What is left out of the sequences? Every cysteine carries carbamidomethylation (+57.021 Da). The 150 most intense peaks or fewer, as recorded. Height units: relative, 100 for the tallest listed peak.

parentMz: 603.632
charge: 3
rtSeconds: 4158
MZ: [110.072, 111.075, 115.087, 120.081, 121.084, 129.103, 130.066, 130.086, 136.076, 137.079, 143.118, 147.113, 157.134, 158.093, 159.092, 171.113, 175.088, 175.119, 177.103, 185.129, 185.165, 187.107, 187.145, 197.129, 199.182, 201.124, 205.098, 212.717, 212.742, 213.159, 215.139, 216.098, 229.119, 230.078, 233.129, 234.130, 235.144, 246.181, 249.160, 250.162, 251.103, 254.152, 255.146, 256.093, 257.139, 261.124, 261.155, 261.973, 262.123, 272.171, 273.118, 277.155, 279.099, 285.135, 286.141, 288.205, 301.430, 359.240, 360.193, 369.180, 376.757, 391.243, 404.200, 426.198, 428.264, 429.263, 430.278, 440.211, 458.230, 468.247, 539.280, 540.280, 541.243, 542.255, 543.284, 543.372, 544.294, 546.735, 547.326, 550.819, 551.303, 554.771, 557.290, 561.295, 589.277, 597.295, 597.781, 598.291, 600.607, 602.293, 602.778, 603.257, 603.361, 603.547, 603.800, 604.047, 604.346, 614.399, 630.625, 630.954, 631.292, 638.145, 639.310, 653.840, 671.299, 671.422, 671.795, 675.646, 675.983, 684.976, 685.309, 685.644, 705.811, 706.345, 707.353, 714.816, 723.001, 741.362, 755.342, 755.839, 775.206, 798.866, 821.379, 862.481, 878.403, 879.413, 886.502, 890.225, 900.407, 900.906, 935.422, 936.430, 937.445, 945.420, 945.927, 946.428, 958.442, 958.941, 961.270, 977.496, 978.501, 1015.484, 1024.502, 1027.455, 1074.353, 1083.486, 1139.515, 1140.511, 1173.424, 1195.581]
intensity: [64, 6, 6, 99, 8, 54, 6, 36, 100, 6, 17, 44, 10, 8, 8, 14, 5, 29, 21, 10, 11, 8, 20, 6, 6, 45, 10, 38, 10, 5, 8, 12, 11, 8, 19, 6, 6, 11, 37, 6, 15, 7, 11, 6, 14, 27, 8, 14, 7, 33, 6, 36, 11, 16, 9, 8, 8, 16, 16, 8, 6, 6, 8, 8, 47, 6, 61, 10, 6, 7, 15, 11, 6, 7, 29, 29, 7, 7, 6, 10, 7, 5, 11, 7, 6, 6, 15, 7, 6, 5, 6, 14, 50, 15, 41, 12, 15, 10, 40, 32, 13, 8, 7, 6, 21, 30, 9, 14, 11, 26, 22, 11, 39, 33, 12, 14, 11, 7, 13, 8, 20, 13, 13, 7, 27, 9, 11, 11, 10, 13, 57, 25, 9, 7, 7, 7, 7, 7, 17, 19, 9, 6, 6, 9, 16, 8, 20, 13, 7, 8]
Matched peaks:
175.119	y1 +R
272.171	y2 +P
428.264	y4 +GV
543.284	y5 +D
706.345	y6 +Y
821.379	y7 +D
878.403	y8 +G
935.422	y9 +G
1139.515	y11 +GF
171.113	b2 +VA
557.290	b6
158.093	y1-NH3
255.146	y2-NH3
426.198	b5-H2O
539.280	b6-H2O
143.118	a2
230.078	GGD internal
254.152	GVP internal
369.180	DGVP internal
120.081	immonium F
136.076	immonium Y
121.084	immonium F isotope
137.079	immonium Y isotope
429.263	y4 isotope
540.280	b6-H2O isotope
707.353	y6 isotope
879.413	y8 isotope
936.430	y9 isotope
1140.511	y11 isotope
Interpretation: VADASIIGFGGDYDGVPR, firm, 99%
Elemental formula: C80H121N21O27
Monoisotopic mass: 1807.8741 Da
Explained intensity: 28%
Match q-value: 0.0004
Species: Danio rerio

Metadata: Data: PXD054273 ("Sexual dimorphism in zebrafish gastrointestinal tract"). The biological material was derived from Danio rerio. Sample conditions: material: gastrointestinal tract. Protease: trypsin. Acquisition details: instrument Q Exactive HF, fragmentation HCD.